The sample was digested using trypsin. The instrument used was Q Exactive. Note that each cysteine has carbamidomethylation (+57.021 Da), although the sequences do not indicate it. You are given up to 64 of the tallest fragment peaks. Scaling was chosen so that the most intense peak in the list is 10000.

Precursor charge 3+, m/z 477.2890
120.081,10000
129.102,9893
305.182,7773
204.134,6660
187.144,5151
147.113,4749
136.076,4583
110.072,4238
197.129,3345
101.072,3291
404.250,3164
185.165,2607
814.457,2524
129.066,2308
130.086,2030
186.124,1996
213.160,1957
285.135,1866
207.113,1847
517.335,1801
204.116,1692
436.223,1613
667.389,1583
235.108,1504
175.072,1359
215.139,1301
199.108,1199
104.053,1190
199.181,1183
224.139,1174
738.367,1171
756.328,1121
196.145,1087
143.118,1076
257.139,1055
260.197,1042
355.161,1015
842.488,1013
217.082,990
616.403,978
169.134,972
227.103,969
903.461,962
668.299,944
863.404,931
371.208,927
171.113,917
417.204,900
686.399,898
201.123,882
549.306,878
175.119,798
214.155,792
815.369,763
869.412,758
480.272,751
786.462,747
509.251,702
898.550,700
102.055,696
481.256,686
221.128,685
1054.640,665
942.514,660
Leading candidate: AGVSRPVFVIVTGK
Certainty: 99%
Chemical formula: C66H112N18O17; Calculated mass: 1428.8453 Da; Mass error: -0.1 ppm; Bonds covered: 8 of 13; Precursor neutral mass: 1428.845 Da; Residues the ladder does not order: A1-G2, V3-V7
What each peak is:
120.081,10000 (F immonium)
129.102,9893 (y1-H2O)
305.182,7773 (y3)
204.134,6660 (y2)
187.144,5151 (n/a)
147.113,4749 (y1)
136.076,4583 (n/a)
110.072,4238 (n/a)
197.129,3345 (n/a)
101.072,3291 (a2)
404.250,3164 (y4)
185.165,2607 (n/a)
814.457,2524 (b8)
129.066,2308 (b2)
130.086,2030 (y1-NH3)
186.124,1996 (y2-H2O)
213.160,1957 (n/a)
285.135,1866 (n/a)
207.113,1847 (n/a)
517.335,1801 (y5)
204.116,1692 (n/a)
436.223,1613 (n/a)
667.389,1583 (b7)
235.108,1504 (n/a)
175.072,1359 (n/a)
215.139,1301 (n/a)
199.108,1199 (n/a)
104.053,1190 (n/a)
199.181,1183 (n/a)
224.139,1174 (n/a)
738.367,1171 (n/a)
756.328,1121 (n/a)
196.145,1087 (n/a)
143.118,1076 (n/a)
257.139,1055 (n/a)
260.197,1042 (n/a)
355.161,1015 (n/a)
842.488,1013 (n/a)
217.082,990 (n/a)
616.403,978 (y6)
169.134,972 (n/a)
227.103,969 (n/a)
903.461,962 (n/a)
668.299,944 (n/a)
863.404,931 (n/a)
371.208,927 (n/a)
171.113,917 (n/a)
417.204,900 (n/a)
686.399,898 (n/a)
201.123,882 (n/a)
549.306,878 (n/a)
175.119,798 (n/a)
214.155,792 (n/a)
815.369,763 (n/a)
869.412,758 (n/a)
480.272,751 (n/a)
786.462,747 (a8)
509.251,702 (n/a)
898.550,700 (n/a)
102.055,696 (n/a)
481.256,686 (n/a)
221.128,685 (n/a)
1054.640,665 (n/a)
942.514,660 (n/a)